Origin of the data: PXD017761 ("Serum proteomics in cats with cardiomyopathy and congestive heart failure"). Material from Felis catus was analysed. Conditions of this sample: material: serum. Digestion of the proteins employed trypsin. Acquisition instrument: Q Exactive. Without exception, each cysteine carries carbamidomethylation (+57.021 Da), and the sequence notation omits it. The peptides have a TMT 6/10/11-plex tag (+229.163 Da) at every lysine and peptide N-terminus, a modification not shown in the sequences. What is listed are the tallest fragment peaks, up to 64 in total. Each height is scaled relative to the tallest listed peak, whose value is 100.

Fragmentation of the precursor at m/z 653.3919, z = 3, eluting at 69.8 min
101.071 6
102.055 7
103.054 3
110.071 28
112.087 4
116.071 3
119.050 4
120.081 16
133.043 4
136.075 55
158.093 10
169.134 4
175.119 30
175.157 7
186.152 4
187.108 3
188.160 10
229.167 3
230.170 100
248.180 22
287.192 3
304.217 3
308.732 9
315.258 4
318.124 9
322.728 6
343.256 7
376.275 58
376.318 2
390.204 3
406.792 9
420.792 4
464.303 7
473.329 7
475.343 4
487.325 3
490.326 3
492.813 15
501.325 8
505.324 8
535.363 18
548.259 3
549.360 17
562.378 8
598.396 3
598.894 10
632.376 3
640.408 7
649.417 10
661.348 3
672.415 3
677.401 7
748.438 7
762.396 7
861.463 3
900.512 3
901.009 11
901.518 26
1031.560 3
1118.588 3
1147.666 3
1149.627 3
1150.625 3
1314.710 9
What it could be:
#1 GKPVSGLVTINVCR (0.99)
PTMs: only the fixed ones | Share of listed intensity explained: 40% | From protein: Pregnancy zone protein-like (PZP, A0ABI7YCX2) | Location: 254-267 | Taxon: Felis catus | Neutral mass: 1957.154 Da | Specificity: one end was not made by the enzyme
Explained peaks: 112.087 R-NH3 immonium, 133.043 C(cam) immonium, 158.093 y1-NH3, 175.119 y1, 230.170 tag ion, 287.192 b1, 318.124 y2-NH3, 322.728 b2++, 420.792 b4++, 464.303 b5++, 492.813 b6++, 548.259 y4, 549.360 b7++, 598.894 b8++, 640.408 b9-H2O++, 649.417 b9++, 661.348 y5, 762.396 y6, 861.463 y7, 1031.560 y9, 1118.588 y10, 1314.710 y12